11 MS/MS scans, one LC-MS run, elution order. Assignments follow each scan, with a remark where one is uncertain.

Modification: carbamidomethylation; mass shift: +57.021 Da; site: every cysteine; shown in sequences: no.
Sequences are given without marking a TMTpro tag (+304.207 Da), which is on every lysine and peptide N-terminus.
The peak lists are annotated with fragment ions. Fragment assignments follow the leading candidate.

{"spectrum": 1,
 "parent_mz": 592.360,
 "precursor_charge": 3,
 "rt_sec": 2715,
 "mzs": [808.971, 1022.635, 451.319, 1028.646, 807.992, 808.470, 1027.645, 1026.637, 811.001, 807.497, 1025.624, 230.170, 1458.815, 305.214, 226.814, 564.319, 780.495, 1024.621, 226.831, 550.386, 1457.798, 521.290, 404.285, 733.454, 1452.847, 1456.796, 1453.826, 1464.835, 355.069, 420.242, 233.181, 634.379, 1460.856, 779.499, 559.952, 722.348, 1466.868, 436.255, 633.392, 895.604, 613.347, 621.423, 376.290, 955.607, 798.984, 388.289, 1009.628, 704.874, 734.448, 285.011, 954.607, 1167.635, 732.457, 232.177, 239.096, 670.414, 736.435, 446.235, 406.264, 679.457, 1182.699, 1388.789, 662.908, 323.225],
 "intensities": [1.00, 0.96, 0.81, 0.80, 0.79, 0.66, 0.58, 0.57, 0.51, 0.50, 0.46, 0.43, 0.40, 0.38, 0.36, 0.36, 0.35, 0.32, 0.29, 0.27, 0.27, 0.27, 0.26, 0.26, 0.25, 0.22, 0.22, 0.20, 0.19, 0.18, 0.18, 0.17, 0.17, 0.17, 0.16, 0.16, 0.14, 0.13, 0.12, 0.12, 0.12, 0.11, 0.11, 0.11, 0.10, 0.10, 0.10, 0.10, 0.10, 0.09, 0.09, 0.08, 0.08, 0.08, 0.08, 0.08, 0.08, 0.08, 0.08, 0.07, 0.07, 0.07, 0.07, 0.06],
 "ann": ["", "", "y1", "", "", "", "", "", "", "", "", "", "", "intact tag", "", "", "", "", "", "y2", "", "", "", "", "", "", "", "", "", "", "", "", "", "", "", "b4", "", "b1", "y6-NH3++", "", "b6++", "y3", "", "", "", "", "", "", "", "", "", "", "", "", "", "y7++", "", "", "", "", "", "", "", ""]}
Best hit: MGNDKAVK [0.90]
Molecular formula: C59[13C]21H138N14[15N]6O21S
Calculated mass: 1774.0593 Da

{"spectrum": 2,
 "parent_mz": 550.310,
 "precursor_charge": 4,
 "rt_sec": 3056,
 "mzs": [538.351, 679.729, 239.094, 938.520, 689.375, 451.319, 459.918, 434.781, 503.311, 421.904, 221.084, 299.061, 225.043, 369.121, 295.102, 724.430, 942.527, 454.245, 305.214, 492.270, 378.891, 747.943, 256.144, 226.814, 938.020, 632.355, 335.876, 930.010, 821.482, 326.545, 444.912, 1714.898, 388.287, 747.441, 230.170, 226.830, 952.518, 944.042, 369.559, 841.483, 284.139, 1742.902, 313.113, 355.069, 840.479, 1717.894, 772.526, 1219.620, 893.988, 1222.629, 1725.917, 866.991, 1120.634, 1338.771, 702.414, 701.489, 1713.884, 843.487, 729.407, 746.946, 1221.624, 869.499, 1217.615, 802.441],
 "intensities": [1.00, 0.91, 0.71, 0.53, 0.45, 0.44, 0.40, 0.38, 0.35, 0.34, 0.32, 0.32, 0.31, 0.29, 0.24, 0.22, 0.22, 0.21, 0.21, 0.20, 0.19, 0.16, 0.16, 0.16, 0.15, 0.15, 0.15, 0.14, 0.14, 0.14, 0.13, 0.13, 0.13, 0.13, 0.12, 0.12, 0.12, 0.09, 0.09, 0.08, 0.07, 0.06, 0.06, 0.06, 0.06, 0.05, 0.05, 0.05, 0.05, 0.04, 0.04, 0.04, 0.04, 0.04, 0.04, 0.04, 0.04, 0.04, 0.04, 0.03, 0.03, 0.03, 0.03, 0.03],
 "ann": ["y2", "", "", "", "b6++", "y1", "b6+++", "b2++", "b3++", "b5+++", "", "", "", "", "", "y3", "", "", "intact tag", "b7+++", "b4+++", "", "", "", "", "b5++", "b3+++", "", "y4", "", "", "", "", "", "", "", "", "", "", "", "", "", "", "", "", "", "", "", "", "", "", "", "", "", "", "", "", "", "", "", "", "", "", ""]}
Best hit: MKHEENPWSK [0.99]
Molecular formula: C80[13C]21H159N19[15N]6O26S
Calculated mass: 2197.2135 Da

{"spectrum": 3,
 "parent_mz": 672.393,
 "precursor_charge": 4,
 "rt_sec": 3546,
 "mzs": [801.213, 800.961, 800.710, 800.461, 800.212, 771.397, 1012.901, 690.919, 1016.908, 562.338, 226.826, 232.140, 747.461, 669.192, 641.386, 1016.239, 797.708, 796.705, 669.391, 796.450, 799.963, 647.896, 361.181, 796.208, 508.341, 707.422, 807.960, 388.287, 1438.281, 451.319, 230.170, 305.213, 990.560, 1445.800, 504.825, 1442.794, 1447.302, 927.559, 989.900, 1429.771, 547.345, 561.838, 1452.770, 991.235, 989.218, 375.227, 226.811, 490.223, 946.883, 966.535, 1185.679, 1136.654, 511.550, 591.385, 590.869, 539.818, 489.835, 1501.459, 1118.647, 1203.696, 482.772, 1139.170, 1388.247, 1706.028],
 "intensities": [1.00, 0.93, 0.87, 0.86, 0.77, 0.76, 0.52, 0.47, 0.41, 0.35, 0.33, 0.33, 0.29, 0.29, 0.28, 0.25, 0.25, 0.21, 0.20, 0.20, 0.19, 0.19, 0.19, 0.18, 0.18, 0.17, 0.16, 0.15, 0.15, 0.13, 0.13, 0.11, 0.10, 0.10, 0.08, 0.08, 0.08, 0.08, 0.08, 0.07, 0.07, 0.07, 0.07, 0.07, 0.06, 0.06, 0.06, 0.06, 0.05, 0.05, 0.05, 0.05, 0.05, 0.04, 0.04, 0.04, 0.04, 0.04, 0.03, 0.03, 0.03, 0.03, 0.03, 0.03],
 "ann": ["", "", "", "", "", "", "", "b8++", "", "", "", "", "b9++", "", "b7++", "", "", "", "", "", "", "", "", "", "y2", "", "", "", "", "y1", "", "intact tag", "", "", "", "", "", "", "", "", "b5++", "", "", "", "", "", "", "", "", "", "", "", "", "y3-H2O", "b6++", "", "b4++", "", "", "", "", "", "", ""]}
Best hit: IKGADSTVLVQGENGTGK [0.90]
Molecular formula: C98[13C]21H203N25[15N]6O37
Calculated mass: 2685.5483 Da

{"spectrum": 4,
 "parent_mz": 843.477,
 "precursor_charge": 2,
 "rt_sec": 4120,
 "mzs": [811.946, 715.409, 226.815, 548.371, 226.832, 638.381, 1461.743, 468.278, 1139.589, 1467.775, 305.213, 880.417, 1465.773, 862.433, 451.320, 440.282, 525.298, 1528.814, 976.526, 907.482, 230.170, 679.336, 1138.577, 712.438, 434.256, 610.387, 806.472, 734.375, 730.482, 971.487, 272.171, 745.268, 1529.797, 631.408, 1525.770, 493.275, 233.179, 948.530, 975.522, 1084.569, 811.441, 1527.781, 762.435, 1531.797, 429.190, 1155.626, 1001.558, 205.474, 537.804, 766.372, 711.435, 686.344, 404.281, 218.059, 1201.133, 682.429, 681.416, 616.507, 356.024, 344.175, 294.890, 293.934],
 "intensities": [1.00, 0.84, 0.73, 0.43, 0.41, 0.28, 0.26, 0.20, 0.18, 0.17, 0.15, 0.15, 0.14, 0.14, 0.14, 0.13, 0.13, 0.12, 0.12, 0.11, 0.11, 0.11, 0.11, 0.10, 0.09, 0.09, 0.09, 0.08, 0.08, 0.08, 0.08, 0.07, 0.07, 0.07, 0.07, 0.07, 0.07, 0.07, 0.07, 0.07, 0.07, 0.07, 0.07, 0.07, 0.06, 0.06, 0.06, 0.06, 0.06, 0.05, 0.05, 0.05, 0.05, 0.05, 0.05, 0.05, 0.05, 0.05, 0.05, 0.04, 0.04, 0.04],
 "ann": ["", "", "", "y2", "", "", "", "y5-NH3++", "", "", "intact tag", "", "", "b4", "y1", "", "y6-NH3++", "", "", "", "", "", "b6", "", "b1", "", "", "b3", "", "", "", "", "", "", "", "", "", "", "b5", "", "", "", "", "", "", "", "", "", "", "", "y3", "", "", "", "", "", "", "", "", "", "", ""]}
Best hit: EWNQLYPK [0.99]
Molecular formula: C67[13C]14H122N14[15N]4O20
Calculated mass: 1684.9434 Da

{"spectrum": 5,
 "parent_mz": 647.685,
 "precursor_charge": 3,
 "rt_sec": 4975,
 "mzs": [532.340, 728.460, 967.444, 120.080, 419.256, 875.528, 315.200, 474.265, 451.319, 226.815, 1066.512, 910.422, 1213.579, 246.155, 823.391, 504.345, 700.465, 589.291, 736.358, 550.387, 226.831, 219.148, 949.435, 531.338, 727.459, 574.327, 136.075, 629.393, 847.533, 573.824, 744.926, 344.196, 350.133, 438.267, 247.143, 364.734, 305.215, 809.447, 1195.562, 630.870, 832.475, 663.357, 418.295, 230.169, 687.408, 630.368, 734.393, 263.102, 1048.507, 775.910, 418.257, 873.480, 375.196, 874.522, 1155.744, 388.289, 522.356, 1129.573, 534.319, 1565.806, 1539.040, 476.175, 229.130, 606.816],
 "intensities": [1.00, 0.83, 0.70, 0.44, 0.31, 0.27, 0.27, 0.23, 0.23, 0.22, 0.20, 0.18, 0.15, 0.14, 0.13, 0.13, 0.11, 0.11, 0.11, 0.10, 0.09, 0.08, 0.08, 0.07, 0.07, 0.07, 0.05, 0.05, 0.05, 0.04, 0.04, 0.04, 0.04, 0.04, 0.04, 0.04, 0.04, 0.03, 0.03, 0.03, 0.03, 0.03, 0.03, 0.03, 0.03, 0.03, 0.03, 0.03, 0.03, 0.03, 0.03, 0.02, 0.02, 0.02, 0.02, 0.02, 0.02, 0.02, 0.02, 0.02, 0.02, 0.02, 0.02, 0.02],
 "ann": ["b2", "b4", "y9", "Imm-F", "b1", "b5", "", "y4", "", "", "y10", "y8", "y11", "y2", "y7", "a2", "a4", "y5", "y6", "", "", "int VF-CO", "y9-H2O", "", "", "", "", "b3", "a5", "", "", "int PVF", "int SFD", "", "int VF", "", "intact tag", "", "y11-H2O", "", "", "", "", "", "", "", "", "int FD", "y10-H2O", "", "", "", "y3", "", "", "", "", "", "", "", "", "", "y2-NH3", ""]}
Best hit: NIPVFVGSSFDVEAR [0.99]
Molecular formula: C82[13C]7H138N20[15N]2O26
Calculated mass: 1940.0328 Da

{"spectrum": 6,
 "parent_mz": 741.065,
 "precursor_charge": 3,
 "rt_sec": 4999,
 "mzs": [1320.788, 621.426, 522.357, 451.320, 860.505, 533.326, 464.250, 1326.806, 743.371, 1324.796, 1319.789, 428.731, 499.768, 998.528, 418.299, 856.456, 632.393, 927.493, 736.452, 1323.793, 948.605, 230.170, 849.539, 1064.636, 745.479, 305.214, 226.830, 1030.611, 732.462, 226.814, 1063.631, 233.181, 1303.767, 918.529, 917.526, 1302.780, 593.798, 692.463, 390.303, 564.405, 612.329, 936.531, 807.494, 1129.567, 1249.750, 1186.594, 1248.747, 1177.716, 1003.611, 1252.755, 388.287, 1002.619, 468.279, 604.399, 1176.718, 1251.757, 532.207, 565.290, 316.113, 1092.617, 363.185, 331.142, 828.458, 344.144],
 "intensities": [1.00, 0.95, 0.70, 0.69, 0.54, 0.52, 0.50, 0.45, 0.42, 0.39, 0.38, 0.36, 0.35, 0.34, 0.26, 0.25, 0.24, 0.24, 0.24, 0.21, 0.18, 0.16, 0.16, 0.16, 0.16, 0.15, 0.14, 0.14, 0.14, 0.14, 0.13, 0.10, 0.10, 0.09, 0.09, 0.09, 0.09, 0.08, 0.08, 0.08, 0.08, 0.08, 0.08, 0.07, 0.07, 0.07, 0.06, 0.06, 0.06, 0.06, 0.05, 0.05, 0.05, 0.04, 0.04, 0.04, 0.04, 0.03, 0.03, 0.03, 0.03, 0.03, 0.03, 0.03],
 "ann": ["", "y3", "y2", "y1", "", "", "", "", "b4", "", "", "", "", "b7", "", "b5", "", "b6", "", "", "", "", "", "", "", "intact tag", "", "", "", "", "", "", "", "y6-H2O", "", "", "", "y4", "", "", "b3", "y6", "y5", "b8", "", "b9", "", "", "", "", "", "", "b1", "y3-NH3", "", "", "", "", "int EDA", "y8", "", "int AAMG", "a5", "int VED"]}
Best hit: YGSMIAAMGVEDAVAK [0.65]; alternatively YGSMLAAMGVEDAVAK [0.35]
Likely co-fragmented peptide: LDVLDGLK, 2+, precursor 740.97. Ions: b2 533.326, y2 564.405, b3 632.393, y4 736.452, b4 745.479, y5 849.539, b5 860.505, b6 917.526, y6 948.605, b7 1030.611, y7 1063.631

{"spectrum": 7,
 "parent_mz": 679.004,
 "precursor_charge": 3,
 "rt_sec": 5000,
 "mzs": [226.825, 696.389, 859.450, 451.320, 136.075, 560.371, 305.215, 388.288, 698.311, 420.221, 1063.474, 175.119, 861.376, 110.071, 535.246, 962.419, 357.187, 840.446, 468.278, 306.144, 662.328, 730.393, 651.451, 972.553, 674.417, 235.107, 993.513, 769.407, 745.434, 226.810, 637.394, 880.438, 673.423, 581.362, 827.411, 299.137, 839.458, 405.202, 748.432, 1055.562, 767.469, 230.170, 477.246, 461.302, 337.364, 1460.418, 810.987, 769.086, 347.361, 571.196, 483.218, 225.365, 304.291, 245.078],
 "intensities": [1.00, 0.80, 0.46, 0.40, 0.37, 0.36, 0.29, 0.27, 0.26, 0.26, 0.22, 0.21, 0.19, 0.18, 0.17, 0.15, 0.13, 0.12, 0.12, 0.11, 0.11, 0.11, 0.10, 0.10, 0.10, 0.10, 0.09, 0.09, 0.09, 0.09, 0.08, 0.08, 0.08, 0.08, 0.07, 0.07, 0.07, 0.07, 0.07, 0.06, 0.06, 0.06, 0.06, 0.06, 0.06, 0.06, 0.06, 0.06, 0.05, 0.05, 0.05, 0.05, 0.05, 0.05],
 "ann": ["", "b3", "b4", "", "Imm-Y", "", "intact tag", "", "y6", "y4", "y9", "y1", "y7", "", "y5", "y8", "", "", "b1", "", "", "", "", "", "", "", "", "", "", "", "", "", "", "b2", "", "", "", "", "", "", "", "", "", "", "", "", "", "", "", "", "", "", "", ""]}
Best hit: YLDYITTYYDTSGR [0.99]
Molecular formula: C87[13C]7H136N18[15N]2O30
Calculated mass: 2033.9907 Da

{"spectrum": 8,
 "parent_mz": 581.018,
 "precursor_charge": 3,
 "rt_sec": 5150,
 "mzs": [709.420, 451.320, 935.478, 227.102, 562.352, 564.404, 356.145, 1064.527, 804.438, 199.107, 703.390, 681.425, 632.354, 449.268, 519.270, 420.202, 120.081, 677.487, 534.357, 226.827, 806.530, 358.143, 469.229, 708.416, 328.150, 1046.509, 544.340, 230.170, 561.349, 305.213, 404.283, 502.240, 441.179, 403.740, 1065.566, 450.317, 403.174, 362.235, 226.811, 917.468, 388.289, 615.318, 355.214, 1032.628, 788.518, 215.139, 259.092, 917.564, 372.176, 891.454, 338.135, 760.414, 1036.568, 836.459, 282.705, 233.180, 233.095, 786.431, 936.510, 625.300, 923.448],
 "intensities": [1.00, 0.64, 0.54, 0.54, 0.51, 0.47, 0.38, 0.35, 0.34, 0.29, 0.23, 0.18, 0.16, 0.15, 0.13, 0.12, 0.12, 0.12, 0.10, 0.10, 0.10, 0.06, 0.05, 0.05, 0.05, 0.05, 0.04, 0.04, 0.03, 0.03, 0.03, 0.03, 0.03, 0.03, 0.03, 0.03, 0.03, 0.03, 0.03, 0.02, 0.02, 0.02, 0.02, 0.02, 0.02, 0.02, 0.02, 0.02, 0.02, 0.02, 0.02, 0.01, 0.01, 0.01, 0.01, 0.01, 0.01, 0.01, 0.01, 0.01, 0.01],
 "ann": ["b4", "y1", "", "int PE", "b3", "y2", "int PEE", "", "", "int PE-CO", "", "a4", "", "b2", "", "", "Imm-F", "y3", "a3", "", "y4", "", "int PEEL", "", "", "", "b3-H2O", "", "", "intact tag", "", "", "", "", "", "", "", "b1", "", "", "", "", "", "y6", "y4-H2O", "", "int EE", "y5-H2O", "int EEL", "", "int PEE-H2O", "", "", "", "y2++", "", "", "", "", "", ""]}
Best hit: GSLFPEELLK [0.99]
Molecular formula: C69[13C]14H135N13[15N]4O22
Calculated mass: 1740.0319 Da

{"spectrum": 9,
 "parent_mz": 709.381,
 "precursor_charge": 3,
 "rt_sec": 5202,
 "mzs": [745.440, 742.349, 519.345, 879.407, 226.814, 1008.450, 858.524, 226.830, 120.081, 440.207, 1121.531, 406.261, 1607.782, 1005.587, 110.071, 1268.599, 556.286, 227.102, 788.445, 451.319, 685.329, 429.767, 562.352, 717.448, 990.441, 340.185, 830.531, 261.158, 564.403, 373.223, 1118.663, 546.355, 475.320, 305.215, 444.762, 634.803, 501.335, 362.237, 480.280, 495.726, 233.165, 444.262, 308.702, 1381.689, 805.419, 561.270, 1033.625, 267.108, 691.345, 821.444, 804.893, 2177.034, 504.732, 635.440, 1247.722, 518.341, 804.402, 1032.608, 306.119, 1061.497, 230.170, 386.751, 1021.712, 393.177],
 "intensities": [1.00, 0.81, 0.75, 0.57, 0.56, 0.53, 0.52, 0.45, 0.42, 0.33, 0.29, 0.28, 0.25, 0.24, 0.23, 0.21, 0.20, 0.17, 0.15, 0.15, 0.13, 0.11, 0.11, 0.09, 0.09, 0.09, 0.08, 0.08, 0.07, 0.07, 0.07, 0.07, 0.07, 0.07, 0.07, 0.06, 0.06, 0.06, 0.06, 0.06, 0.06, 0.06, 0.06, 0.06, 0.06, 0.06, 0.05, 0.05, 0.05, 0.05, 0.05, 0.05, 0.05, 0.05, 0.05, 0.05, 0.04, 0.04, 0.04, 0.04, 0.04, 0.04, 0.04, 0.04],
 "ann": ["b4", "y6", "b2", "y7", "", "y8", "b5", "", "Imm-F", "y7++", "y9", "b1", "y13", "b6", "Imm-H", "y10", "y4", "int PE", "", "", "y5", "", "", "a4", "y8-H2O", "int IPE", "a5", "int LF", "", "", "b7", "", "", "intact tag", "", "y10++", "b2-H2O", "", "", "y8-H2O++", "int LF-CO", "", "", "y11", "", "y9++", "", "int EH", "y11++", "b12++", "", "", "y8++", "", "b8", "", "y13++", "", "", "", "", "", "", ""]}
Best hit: TIPELFLEHGEAYFR [0.99]
Molecular formula: C94[13C]7H149N21[15N]2O27
Calculated mass: 2125.1169 Da
Likely co-fragmented peptide: GISPEVAAVATDAVLTPYHAIK, 4+, precursor 708.66. Ions: y1 451.319, b2 475.320, b3 562.352, y2 564.403, y3 635.440, b5 788.445, y6 1032.608

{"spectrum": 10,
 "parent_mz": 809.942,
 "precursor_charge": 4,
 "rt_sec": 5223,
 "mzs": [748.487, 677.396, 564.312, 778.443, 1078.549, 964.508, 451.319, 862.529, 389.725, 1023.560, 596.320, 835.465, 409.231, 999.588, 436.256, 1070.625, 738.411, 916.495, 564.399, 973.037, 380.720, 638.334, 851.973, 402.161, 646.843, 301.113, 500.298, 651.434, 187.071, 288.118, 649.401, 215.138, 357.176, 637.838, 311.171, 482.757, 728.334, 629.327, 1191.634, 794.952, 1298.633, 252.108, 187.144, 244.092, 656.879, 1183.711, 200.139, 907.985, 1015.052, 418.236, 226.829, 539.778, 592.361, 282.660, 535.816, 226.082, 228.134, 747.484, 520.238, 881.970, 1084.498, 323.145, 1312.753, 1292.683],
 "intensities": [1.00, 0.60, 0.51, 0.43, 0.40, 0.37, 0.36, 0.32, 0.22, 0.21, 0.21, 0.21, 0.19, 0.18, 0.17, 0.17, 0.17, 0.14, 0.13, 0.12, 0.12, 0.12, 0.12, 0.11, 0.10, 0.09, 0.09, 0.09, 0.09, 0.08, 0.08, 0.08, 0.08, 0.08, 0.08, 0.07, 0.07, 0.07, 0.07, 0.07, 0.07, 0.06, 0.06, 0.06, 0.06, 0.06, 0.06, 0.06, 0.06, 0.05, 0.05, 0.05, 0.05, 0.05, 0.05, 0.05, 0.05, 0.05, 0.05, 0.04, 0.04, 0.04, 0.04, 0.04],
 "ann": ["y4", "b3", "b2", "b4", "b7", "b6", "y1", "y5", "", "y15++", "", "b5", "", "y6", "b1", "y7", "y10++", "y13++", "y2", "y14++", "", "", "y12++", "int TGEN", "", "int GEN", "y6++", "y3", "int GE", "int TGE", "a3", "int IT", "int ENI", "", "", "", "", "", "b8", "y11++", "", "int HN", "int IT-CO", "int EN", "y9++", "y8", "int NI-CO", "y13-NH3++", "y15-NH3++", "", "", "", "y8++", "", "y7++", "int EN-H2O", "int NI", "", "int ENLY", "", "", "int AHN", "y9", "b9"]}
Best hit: MQITGENITLENLYEIAHNPSIK [0.99]
Molecular formula: C131[13C]14H236N32[15N]4O44S
Calculated mass: 3235.7408 Da

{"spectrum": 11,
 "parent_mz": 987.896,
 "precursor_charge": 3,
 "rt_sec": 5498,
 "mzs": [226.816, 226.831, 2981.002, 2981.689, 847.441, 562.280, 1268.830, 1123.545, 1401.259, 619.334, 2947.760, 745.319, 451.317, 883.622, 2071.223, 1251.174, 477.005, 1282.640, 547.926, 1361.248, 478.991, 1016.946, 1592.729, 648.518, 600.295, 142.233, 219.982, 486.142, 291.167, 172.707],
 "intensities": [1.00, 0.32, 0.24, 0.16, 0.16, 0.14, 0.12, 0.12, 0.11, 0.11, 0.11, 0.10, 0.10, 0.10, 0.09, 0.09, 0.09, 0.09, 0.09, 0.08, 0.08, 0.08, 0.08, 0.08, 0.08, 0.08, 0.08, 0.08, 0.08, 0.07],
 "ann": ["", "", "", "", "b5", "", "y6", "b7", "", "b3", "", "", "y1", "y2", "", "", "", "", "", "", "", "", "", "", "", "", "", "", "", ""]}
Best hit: AQDEVFEALESAVQASVKK [0.90]
Molecular formula: C113[13C]21H220N26[15N]6O41
Calculated mass: 2960.6640 Da

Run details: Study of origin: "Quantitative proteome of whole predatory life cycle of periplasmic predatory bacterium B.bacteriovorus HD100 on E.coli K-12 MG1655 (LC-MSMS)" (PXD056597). This one is from Bdellovibrio bacteriovorus HD100. The sample: strain: HD100 and K-12 MG1655; material: cell pellet; genotype: wild type; medium: Ca/HEPES buffer. Enzyme: trypsin. MS instrument: Orbitrap Fusion Lumos.